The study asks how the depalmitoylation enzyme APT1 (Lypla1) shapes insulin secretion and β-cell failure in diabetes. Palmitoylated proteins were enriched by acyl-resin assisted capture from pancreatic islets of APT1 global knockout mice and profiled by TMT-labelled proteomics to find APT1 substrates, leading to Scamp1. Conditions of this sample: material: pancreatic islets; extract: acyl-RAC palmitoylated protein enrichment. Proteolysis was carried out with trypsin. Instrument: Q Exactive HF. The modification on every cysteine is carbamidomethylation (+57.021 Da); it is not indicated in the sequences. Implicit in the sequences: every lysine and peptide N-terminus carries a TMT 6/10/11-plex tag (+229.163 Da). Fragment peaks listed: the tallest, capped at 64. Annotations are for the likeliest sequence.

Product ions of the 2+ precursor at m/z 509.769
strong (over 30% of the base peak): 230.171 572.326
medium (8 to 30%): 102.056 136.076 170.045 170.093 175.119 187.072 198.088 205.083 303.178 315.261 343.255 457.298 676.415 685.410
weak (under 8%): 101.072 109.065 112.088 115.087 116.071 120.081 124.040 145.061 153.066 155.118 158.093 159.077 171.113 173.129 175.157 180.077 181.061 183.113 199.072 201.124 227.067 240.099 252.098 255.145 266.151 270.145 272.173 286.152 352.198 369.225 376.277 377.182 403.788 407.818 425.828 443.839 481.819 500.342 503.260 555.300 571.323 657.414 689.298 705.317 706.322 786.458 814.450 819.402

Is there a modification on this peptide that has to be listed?
No, nothing to report.

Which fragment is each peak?
102.056 E immonium; 187.072 y2-H2O+; 205.083 y2+; 230.171 intact tag; 315.261 a1+; 343.255 b1+; 457.298 b2+; 555.300 b3-NH3+; 572.326 b3+; 657.414 a4+; 685.410 b4+; 786.458 a5+; 814.450 b5+

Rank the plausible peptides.
LNDLEDA
ID confidence: fairly confident

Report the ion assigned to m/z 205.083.
Peak m/z 205.083 -> y2+: the last 2 residues (DA), charge 1+.

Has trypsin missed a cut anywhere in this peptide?
Count: 0.

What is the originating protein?
Keratin, type II cytoskeletal 1 (KRT1, P04264, Homo sapiens), residues 444 to 450.

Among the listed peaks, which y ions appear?
y2.